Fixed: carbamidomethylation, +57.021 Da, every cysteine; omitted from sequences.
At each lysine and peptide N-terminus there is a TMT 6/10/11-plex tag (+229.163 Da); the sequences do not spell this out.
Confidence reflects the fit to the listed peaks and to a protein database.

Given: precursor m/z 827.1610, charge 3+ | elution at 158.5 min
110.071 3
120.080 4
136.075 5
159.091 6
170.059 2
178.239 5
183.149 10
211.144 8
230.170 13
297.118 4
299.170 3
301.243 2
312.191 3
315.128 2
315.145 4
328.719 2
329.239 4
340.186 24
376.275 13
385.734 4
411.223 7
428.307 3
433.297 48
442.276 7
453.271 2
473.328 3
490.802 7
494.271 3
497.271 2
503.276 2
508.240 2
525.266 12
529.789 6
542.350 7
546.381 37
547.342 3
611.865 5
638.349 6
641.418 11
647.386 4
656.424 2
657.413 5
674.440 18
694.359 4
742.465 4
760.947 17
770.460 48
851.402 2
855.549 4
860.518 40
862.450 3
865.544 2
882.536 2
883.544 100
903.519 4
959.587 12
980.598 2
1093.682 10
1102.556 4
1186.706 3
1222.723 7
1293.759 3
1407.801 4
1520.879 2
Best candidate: VVNVELPIEANLVWQLGK
Assignment confidence: very high
Also possible: none close
Mods: only the fixed ones | Calculated mass: 2478.4616 Da | Error: -0.2 ppm | Intensity explained: 82% | Source protein: Heat shock protein 105 kDa (HSPA4L, A0ABI7YCK3) | Protein positions: 613-630 | Measured neutral mass: 2478.461 Da | Order taken from the database: none
Ion assignments:
- 159.09: imm. W
- 183.15: internal LP-CO
- 211.14: internal LP
- 230.17: whole tag
- 297.12: internal EAN-H2O
- 299.17: internal ANL
- 301.24: a1
- 315.13: internal EAN
- 315.15: internal WQ
- 329.24: b1
- 340.19: internal ELP
- 376.28: y1
- 411.22: internal PIEA
- 428.31: b2
- 433.30: y2
- 453.27: internal ELPI
- 525.27: internal PIEAN
- 542.35: b3
- 546.38: y3
- 638.35: internal PIEANL
- 641.42: b4
- 656.42: y4-H2O
- 657.41: y4-NH3
- 674.44: y4
- 742.47: a5
- 770.46: b5
- 855.55: a6
- 860.52: y5
- 883.54: b6
- 959.59: y6
- 980.60: b7
- 1093.68: b8
- 1186.71: y8
- 1222.72: b9
- 1293.76: b10
- 1407.80: b11
- 1520.88: b12

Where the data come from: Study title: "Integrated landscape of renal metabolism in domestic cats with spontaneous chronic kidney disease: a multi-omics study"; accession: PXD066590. Sample origin: Felis catus. Sample details: material: kidney medulla. Digestion protease: trypsin. The instrument used was Orbitrap Fusion Lumos.